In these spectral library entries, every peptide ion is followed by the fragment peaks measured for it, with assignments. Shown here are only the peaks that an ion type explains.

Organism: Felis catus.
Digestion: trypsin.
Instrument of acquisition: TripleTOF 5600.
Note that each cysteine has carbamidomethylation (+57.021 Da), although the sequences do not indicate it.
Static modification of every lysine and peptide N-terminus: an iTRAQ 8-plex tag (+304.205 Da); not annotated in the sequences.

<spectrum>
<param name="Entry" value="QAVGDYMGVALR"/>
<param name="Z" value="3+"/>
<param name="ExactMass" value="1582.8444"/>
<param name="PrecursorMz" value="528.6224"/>
<moz>104.05 129.10 136.08 157.10 158.09 171.11 175.12 228.13 271.18 272.12 288.20 305.21 342.22 359.24 433.27 458.30 476.32 504.30 515.32 603.38 646.37 775.44 809.42 938.48 981.47</moz>
<int>6 8 72 12 19 7 46 11 10 6 6 13 8 15 100 8 11 61 60 6 36 17 14 8 11</int>
<label>"imm. M" "internal VG-CO" "imm. Y" "internal VG" "y1-NH3+" "internal AV" "y1+" "internal AVG" "y2-NH3+" "internal VGD" "y2+" "tag ion" "y3-NH3+" "y3+" "b1+" "y4+" "a2+" "b2+" "y5+" "b3+" "y6+" "b5+" "y7+" "b6+" "y9+"</label>
</spectrum>
Probability: 0.99

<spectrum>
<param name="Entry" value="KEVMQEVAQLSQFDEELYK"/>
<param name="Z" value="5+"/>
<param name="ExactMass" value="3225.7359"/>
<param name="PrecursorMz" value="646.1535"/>
<moz>101.07 102.06 136.08 305.21 451.32 478.19 614.37 726.92 737.51 866.55 965.62 1096.66 1224.73 1353.76 1523.84</moz>
<int>12 17 98 27 100 10 65 30 16 42 30 32 46 80 23</int>
<label>"imm. Q" "imm. E" "imm. Y" "tag ion" "y1+" "internal SQFD" "y2+" "b7++" "b1+" "b2+" "b3+" "b4+" "b5+" "b6+" "b8+"</label>
</spectrum>
Probability: 0.99

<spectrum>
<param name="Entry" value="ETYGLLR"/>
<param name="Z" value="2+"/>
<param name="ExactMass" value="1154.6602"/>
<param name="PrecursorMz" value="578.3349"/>
<moz>136.08 158.09 175.12 271.18 434.25 458.31 621.37 698.36 705.39 722.42 755.38 868.47</moz>
<int>31 26 100 18 34 21 13 12 15 58 43 24</int>
<label>"imm. Y" "y1-NH3+" "y1+" "y2-NH3+" "b1+" "y4+" "y5+" "b3+" "y6-NH3+" "y6+" "b4+" "b5+"</label>
</spectrum>
Probability: 0.99

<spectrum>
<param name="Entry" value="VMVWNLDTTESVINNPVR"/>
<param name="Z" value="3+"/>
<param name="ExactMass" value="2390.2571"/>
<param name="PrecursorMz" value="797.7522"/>
<moz>159.09 175.12 197.13 228.14 229.12 301.13 305.21 354.21 404.28 468.26 485.28 535.32 599.33 606.39 634.38 712.41 811.47 820.47 898.51 934.52 1027.55 1047.59 1128.59 1229.66 1344.69</moz>
<int>39 38 15 15 12 18 30 24 100 18 15 96 33 13 100 85 18 22 71 39 13 12 18 12 13</int>
<label>"imm. W" "y1+" "internal PV" "internal NL" "internal LD" "internal WN" "tag ion" "y3-NH3+" "b1+" "y4-NH3+" "y4+" "b2+" "y5+" "a3+" "b3+" "y6+" "y7+" "b4+" "y8+" "b5+" "y9+" "b6+" "y10+" "y11+" "y12+"</label>
</spectrum>
Probability: 0.99